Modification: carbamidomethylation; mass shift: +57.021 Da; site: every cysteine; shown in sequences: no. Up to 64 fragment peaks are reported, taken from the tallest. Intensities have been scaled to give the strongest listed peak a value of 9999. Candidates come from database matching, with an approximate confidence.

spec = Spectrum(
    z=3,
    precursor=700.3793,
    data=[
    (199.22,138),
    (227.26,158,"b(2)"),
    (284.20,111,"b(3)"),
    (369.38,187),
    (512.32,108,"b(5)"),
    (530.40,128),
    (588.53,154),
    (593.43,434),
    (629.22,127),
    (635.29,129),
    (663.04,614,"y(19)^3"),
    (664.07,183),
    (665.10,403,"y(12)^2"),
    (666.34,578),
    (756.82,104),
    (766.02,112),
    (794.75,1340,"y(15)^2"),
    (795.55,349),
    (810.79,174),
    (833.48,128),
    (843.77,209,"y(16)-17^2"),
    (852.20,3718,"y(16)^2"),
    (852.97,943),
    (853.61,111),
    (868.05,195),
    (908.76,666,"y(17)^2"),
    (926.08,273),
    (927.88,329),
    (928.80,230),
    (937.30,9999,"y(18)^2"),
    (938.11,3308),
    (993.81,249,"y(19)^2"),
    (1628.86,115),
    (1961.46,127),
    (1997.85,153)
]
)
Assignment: LIGIDGSDGIVKIDDNLDVK
Estimated probability: 0.99
Other possibilities: none in contention
Modified residues: none | Theoretical neutral mass: 2098.1158 Da | Error: +0.1 ppm | Share of listed intensity explained: 67% | Backbone bonds with an ion: 6 of 19 | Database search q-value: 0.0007 | From protein: Putative transcription elongation factor SPT5 homolog 1 (At4g08350, Q9STN3)

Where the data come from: Material from Arabidopsis thaliana was analysed. Digestion was done with trypsin. Instrument used: LTQ Orbitrap Velos. Fragment m/z values are accurate only to about 0.5.